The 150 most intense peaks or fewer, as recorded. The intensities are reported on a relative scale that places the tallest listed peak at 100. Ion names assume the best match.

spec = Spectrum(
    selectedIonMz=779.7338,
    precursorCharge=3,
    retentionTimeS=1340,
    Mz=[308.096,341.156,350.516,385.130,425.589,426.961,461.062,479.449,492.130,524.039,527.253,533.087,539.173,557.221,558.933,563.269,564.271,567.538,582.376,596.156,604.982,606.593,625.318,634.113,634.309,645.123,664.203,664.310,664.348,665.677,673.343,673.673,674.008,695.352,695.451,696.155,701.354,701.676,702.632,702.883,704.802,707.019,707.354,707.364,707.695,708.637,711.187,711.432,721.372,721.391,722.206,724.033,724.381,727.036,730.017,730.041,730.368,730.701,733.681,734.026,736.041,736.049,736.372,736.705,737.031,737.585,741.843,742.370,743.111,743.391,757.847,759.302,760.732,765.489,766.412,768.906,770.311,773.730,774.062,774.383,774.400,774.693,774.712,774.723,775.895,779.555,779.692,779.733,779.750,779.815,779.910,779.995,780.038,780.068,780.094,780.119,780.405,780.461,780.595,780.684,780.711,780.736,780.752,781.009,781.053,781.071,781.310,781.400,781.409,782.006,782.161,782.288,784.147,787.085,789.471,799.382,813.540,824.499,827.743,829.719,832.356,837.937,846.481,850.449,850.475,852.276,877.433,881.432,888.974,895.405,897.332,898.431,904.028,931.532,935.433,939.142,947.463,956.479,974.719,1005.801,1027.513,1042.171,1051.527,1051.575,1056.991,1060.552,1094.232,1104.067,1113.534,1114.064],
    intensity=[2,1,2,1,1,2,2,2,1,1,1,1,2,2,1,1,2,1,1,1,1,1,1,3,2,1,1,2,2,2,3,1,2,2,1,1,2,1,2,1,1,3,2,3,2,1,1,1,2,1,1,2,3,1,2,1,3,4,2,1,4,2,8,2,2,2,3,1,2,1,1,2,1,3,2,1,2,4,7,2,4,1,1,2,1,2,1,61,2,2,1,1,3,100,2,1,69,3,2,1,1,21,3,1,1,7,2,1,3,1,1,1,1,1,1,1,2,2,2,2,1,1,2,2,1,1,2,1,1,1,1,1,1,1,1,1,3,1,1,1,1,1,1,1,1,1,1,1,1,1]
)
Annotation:
parent 3+	779.733
parent-NH3 3+	774.062
parent-H2O 3+	773.730
parent-NH3 3+ iso1	774.400
y6	664.310
b7	824.499
b6	695.451
b13 2+	768.906
b18-NH3 2+	1051.527
b5	582.376
y8	898.431
y5	563.269
Best candidate: QRIALLEEENSRPHTNETSL (confidence 90%)
Modified residues: none; Calculated monoisotopic mass: 2336.1721 Da; Backbone bonds with an ion: 7 of 19; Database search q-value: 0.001; Protein: Mutated in colorectal cancers (Mcc, E9PWI3); Taxon: Mus musculus; Measured neutral mass: 2336.180 Da

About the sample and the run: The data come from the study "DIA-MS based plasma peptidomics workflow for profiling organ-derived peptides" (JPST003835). The sample derives from Mus musculus. Sample details: material: liver; extract: endogenous peptide extract. Digestion protocol: none (no protease). Recorded on timsTOF HT.